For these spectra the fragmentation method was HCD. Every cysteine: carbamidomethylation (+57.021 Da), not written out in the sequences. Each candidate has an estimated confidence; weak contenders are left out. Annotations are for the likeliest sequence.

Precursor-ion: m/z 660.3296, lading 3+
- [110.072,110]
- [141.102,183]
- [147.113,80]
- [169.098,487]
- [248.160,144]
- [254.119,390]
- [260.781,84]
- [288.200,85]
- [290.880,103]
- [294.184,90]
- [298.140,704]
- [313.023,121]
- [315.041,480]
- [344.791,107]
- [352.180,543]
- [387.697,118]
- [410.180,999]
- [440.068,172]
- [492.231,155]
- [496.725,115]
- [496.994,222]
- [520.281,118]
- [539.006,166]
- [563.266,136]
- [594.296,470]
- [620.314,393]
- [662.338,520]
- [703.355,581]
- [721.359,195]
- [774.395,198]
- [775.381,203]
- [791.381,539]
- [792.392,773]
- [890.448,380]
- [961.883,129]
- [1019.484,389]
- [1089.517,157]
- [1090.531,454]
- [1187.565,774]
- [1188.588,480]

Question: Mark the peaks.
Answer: y1 at 147.113, y2 at 248.160, y4 at 492.231, y5 at 563.266, y6 at 662.338, y7 at 791.381, y8 at 890.448, y9 at 1019.484, y10 at 1090.531, y11 at 1187.565, y11(2+) at 594.296, b4 at 410.180, b5(2+) at 254.119, b6 at 620.314, b7 at 721.359, b8 at 792.392, b11 at 1089.517, b12 at 1188.588, b7-H2O at 703.355, b7-H2O(2+) at 352.180, b8-H2O at 774.395, b8-NH3 at 775.381, b8-H2O(2+) at 387.697, internal AP-CO at 141.102, internal AP at 169.098, internal PAE at 298.140, immonium H at 110.072

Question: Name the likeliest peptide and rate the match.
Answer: HSNAPITAPAEVEVADETK, probability 0.99

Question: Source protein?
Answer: Casein kinase I isoform gamma-2 (CSNK1G2, P78368), residues 380 to 398.

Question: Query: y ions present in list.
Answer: y1, y2, y4, y5, y6, y7, y8, y9, y10 and y11.

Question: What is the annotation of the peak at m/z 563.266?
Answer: The ion at m/z 563.266 is y5, corresponding to the last 5 residues (ADETK), charge 1+.